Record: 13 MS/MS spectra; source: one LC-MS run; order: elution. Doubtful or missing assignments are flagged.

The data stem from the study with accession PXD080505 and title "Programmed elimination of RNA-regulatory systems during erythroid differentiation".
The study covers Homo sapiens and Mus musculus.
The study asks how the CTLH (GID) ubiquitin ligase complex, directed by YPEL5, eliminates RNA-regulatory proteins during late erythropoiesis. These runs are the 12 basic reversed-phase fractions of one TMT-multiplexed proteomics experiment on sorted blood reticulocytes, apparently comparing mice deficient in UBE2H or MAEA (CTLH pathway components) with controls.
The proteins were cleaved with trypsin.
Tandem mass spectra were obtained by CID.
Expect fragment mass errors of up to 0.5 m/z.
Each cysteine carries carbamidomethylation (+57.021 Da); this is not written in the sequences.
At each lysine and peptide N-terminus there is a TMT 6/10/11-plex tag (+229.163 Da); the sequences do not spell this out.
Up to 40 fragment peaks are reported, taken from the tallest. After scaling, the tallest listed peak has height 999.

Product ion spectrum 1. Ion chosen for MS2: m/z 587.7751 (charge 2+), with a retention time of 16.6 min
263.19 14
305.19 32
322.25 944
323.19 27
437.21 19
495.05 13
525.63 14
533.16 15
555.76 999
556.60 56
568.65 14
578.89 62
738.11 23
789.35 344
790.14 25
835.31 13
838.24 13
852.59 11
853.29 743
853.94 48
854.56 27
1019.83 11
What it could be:
* TMM[Oxidation]EDFR (tentative, 45%)
* TM[Oxidation]MEDFR (tentative, 40%)
These differ only in where the modification sits.
Measured neutral mass: 1173.536 Da
Peak assignments for the first candidate: 305.19 y2-NH3, 322.25 y2, 437.21 y3, 578.89 prec-H2O^2, 738.11 b4, 835.31 b5-H2O, 853.29 b5

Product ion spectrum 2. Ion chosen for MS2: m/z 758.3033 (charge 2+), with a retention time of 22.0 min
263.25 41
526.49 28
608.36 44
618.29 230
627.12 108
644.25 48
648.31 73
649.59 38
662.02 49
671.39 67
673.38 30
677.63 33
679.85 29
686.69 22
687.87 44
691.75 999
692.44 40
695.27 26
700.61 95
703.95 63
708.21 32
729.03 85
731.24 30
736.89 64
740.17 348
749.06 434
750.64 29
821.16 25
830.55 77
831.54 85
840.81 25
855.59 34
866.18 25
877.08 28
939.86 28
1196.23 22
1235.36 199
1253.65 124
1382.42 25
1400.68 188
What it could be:
* EM[Oxidation]AEDDDDSFP (fairly confident, 90%)
Chemical formula: C59[13C]4H91N12[15N]O28S
Measured neutral mass: 1514.592 Da
Residues the ladder does not order: E1-D5, D6-S9
Peak assignments: 263.25 y2, 695.27 y6, 749.06 prec-H2O^2, 1235.36 b9-H2O, 1253.65 b9, 1400.68 b10

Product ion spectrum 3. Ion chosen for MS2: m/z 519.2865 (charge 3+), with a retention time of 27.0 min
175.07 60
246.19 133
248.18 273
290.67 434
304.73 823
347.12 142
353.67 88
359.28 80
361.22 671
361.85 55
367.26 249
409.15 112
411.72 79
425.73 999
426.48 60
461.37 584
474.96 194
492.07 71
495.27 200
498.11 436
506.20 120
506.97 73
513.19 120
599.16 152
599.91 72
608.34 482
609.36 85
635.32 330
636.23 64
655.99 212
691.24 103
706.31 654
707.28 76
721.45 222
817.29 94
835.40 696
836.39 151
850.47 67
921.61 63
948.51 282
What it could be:
* HQLLEAEM[Oxidation]LAR (confident, 99%)
Chemical formula: C64[13C]4H115N18[15N]O20S
Organism: Mus musculus
Measured neutral mass: 1554.838 Da
Residues the ladder does not order: none
Peak assignments: 175.07 y1, 246.19 y2, 248.18 b2^2, 304.73 b3^2, 353.67 y6^2, 359.28 y3, 361.22 b4^2, 367.26 b1, 409.15 y7-H2O^2, 425.73 b5^2, 461.37 b6^2, 474.96 y8^2, 495.27 b2, 506.20 y4, 513.19 prec-H2O^3, 599.16 b8^2, 608.34 b3, 609.36 b3+i, 635.32 y5, 636.23 y5+i, 655.99 b9^2, 691.24 b10^2, 706.31 y6, 707.28 y6+i, 721.45 b4, 835.40 y7, 836.39 y7+i, 850.47 b5, 921.61 b6, 948.51 y8

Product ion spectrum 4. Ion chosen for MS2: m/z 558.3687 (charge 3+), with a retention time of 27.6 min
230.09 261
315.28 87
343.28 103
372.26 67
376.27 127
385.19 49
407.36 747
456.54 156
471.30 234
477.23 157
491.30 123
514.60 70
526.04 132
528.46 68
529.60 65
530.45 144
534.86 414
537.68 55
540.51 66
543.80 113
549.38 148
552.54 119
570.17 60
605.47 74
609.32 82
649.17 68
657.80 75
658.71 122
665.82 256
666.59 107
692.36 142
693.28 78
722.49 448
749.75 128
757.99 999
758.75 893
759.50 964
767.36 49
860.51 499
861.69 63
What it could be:
* LLKPASAGTK (confident, 99%)
Chemical formula: C68[13C]12H140N15[15N]3O19
Organism: Mus musculus
Measured neutral mass: 1672.084 Da
Residues the ladder does not order: P4-A5, A7-G8
Peak assignments: 315.28 a1, 343.28 b1, 376.27 y1, 407.36 b3^2, 477.23 y2, 491.30 b5^2, 526.04 b6-H2O^2, 534.86 b6^2, 552.54 prec-H2O^3, 605.47 y4, 609.32 y8^2, 665.82 y9^2, 692.36 y5, 693.28 y5+i, 860.51 y7, 861.69 y7+i

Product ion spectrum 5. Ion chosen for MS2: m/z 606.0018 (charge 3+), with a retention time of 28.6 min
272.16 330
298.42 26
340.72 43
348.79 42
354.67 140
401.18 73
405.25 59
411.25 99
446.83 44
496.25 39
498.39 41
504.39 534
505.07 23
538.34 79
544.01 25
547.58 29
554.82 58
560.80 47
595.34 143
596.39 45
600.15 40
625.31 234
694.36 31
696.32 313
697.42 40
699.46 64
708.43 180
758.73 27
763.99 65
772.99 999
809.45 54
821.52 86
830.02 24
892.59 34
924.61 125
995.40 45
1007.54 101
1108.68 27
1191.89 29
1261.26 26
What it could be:
* HEVILADIASHEPR (confident, 99%)
Chemical formula: C77[13C]4H131N22[15N]O24
Organism: Mus musculus
Measured neutral mass: 1814.984 Da
Residues the ladder does not order: H1-E2, P13-R14
Peak assignments: 272.16 y2, 298.42 b3^2, 348.79 y6^2, 354.67 b4^2, 401.18 y3, 405.25 y7^2, 411.25 b5^2, 446.83 b6^2, 496.25 b2, 498.39 y9^2, 504.39 b7^2, 538.34 y4, 554.82 y10^2, 560.80 b8^2, 595.34 b3, 625.31 y5, 696.32 y6, 697.42 y6+i, 699.46 b11-H2O^2, 708.43 b4 or b11^2, 763.99 b12-H2O^2, 772.99 b12^2, 809.45 y7, 821.52 b5, 892.59 b6, 924.61 y8, 995.40 y9, 1007.54 b7, 1108.68 y10

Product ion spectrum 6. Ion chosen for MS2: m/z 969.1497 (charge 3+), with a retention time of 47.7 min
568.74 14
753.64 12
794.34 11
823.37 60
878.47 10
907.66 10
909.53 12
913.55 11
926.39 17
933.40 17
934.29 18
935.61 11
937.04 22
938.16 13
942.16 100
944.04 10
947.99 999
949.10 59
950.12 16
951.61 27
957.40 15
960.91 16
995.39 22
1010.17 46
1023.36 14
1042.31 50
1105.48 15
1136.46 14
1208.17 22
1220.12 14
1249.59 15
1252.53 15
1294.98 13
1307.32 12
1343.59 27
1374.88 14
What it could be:
* SSSCGDAELLGQATLPVGSPSRPM[Oxidation]SR (fairly confident, 90%)
Chemical formula: C116[13C]4H202N35[15N]O43S2
Organism: Mus musculus
Measured neutral mass: 2904.427 Da
Residues the ladder does not order: S1-S3, C4-D6, A7-E8, L9-R26
Peak assignments: 823.37 b6, 942.16 y18^2, 995.39 a8, 1042.31 y20^2, 1208.17 y23^2

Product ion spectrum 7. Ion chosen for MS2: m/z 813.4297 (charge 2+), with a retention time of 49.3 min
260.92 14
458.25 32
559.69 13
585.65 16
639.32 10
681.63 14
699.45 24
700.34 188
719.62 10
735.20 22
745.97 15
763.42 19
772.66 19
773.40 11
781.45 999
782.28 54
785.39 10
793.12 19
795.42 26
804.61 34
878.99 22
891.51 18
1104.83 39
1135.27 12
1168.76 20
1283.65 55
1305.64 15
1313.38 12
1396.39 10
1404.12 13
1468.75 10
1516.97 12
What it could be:
* LDSAM[Oxidation]QFLTAQR (fairly confident, 90%)
Chemical formula: C67[13C]4H117N18[15N]O22S
Measured neutral mass: 1624.845 Da
Residues the ladder does not order: D2-M5, F7-R12
Peak assignments: 763.42 b5, 804.61 prec-H2O^2, 891.51 b6, 1283.65 y11

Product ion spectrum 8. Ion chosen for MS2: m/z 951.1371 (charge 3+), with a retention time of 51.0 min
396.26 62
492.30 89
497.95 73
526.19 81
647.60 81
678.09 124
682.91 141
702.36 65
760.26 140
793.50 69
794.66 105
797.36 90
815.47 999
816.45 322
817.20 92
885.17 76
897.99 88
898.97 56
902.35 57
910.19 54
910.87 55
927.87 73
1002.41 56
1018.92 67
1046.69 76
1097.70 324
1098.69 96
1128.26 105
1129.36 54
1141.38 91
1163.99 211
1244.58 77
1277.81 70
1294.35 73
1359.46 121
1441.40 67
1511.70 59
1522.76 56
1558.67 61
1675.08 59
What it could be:
* NISGTLPGQPVAQDPSGTAAYAYQES (fairly confident, 90%)
Chemical formula: C121[13C]4H192N31[15N]O44
Organism: Mus musculus
Measured neutral mass: 2850.389 Da
Residues the ladder does not order: N1-T5, P7-Q9, P10-V11, P15-T18, Y23-S26
Peak assignments: 526.19 y4, 647.60 b11^2, 682.91 b12^2, 702.36 b5, 760.26 y6, 797.36 b6-H2O, 815.47 b6, 816.45 b6+i, 902.35 y8, 1046.69 b20^2, 1097.70 b9, 1098.69 b9+i, 1128.26 b21^2, 1163.99 b22^2, 1244.58 y12, 1359.46 y13, 1558.67 y15

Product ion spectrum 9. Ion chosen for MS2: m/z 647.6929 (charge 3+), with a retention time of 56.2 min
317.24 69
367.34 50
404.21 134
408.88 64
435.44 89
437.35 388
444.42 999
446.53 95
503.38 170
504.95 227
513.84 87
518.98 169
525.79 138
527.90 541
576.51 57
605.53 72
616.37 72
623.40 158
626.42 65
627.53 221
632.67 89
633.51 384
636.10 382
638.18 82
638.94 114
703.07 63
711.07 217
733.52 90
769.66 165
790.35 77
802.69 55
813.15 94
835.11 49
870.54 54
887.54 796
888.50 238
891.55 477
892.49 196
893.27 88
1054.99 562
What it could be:
* IVYQTGYPSSIVSAAR (confident, 99%)
Chemical formula: C85[13C]4H142N21[15N]O26
Organism: Mus musculus
Measured neutral mass: 1940.057 Da
Residues the ladder does not order: I1-Y3, T5-G6, A14-R16
Peak assignments: 317.24 y3, 367.34 b4^2, 404.21 y4, 435.44 y9-H2O^2, 444.42 y9^2, 446.53 b6^2, 503.38 y5, 525.79 y10^2, 527.90 b7^2, 576.51 b8^2, 605.53 b3, 616.37 y6, 711.07 b11-H2O^2, 733.52 b4, 769.66 b12^2, 813.15 b13^2, 870.54 y9-NH3, 887.54 y9, 888.50 y9+i, 891.55 b6, 892.49 b6+i

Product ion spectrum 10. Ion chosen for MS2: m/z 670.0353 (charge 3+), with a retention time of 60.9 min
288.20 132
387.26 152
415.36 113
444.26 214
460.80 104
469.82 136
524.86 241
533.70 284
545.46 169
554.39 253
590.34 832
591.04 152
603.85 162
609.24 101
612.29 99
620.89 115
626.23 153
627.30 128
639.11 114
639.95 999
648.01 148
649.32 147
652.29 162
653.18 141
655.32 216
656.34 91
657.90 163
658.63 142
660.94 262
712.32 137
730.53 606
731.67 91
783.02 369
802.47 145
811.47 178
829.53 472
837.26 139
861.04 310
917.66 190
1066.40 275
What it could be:
* DTYLDTQIVGQTGVIR (confident, 99%)
Chemical formula: C85[13C]4H147N22[15N]O29
Organism: Mus musculus
Measured neutral mass: 2007.084 Da
Residues the ladder does not order: D1-Y3, L4-D5, T6-Q7, G10-Q11
Peak assignments: 288.20 y2, 387.26 y3, 415.36 y8^2, 444.26 y4, 545.46 y5, 590.34 b8^2, 609.24 b3, 639.95 b9^2, 655.32 y6-H2O, 656.34 y6-H2O+i, 730.53 y7, 731.67 y7+i, 783.02 b12^2, 802.47 b13-H2O^2, 811.47 b13^2 or y8-H2O, 829.53 y8, 837.26 b5, 861.04 b14^2, 917.66 b15^2, 1066.40 b7

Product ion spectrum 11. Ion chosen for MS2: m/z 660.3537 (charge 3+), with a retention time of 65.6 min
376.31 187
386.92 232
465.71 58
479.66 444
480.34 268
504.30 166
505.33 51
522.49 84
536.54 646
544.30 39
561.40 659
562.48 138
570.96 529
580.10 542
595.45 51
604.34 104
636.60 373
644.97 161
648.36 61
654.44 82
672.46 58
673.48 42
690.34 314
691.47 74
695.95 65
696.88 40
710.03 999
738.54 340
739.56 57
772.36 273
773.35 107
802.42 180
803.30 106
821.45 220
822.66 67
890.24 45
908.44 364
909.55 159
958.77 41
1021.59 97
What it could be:
* YLEHWLSMEGQK (confident, 99%)
Chemical formula: C85[13C]8H141N19[15N]2O24S
Organism: Mus musculus
Measured neutral mass: 1978.039 Da
Residues the ladder does not order: Y1-H4
Peak assignments: 376.31 y1, 386.92 b4^2, 479.66 b5^2, 504.30 y2, 505.33 y2+i, 536.54 b6^2, 544.30 y3-NH3, 561.40 y3, 562.48 y3+i, 570.96 b7-H2O^2, 580.10 b7^2, 595.45 y8-H2O^2, 604.34 y8^2, 654.44 prec-H2O^3, 672.46 y4-H2O, 690.34 y4, 691.47 y4+i, 710.03 b9^2, 738.54 b10^2, 772.36 b4, 773.35 b4+i, 802.42 b11^2, 821.45 y5, 908.44 y6, 909.55 y6+i, 1021.59 y7

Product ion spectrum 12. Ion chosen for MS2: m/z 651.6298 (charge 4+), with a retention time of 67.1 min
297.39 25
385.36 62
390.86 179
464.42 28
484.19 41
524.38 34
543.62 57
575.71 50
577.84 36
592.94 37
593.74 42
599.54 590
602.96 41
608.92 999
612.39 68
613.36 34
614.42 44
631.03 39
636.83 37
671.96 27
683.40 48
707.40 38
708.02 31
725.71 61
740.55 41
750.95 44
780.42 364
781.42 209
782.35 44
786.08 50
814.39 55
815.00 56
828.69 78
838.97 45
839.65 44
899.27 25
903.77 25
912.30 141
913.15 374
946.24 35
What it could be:
* VLATVDVNLAHHAGPVPAQVPLR (confident, 99%)
Chemical formula: C115[13C]4H196N33[15N]O31
Organism: Mus musculus
Measured neutral mass: 2602.490 Da
Residues the ladder does not order: V1-T4, N8-A13, G14-V16, Q19-V20, P21-R23
Peak assignments: 385.36 y3, 390.86 y7^2, 608.92 b16^3, 612.39 y5, 613.36 y5+i, 614.42 b4, 683.40 y6, 780.42 y7, 781.42 y7+i, 786.08 b13^2, 828.69 b6, 838.97 y16^2, 912.30 b16^2, 946.24 y18^2

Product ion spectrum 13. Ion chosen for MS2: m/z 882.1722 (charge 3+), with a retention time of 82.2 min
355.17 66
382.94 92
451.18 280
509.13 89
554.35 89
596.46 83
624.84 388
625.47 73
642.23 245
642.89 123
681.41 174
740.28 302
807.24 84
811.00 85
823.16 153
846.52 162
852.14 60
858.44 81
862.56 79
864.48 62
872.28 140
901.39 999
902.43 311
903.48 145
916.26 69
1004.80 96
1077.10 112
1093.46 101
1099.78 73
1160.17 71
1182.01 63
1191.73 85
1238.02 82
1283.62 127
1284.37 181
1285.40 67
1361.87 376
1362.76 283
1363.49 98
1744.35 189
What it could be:
* APGVSVPLQLGLPDAVPPQYGALR (tentative, 60%)
Measured neutral mass: 2643.495 Da
Peak assignments: 451.18 y8^2, 554.35 b4, 596.46 b10^2, 624.84 b11^2, 642.23 y12^2, 681.41 b12^2, 740.28 b6, 823.16 b15^2, 872.28 b16^2, 901.39 y8, 902.43 y8+i, 1191.73 b10, 1283.62 y12, 1361.87 b12, 1362.76 b12+i